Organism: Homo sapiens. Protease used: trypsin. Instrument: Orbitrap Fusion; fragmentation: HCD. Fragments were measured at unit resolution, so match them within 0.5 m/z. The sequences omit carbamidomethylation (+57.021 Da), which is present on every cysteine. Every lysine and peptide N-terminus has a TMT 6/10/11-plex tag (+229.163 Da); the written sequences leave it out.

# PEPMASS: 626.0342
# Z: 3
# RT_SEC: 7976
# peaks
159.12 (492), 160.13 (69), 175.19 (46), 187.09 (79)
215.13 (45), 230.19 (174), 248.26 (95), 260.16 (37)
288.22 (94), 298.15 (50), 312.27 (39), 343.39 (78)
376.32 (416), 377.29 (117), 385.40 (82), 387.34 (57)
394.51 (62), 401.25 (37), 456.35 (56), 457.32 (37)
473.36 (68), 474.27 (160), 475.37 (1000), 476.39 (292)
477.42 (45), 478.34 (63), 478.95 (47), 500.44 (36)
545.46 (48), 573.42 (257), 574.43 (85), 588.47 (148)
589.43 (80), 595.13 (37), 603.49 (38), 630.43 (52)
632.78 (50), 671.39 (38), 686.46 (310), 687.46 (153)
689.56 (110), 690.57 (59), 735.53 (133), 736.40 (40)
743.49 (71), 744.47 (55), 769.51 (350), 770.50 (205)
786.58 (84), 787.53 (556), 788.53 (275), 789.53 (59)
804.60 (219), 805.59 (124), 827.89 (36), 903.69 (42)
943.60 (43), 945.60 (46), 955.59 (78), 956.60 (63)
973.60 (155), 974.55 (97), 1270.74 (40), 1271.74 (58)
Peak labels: imm W = 159.12; y(1) = 376.32; y(1) M+1 = 377.29; b(2)-H2O = 456.35; b(2) = 474.27; y(2) = 475.37; y(2) M+1 = 476.39; b(6)-H2O²⁺ = 478.34; b(3) = 573.42; b(3) M+1 = 574.43; y(3) = 588.47; b(4) = 686.46; b(4) M+1 = 687.46; y(4) = 689.56; y(4) M+1 = 690.57; b(5)-H2O = 769.51; b(5)-H2O M+1 = 770.50; y(5)-H2O = 786.58; b(5) = 787.53; b(5) M+1 = 788.53; y(5) = 804.60; y(5) M+1 = 805.59; y(6) = 903.69; b(6)-H2O = 955.59; b(6) = 973.60; b(6) M+1 = 974.55; b(9)-H2O = 1270.74
Peptide: DEVITWVDTIVK (0.99)
Modifications: only the fixed ones; Molecular formula: C81[13C]8H144N16[15N]2O25; Calculated mass: 1875.0759 Da; Precursor mass error: +2.6 ppm; Backbone bonds with an ion: 10 of 11; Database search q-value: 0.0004; Source protein: Integrin beta-5 (ITGB5, P18084); Protein's organism: Homo sapiens; Neutral mass: 1875.081 Da; Order taken from the database: D1-E2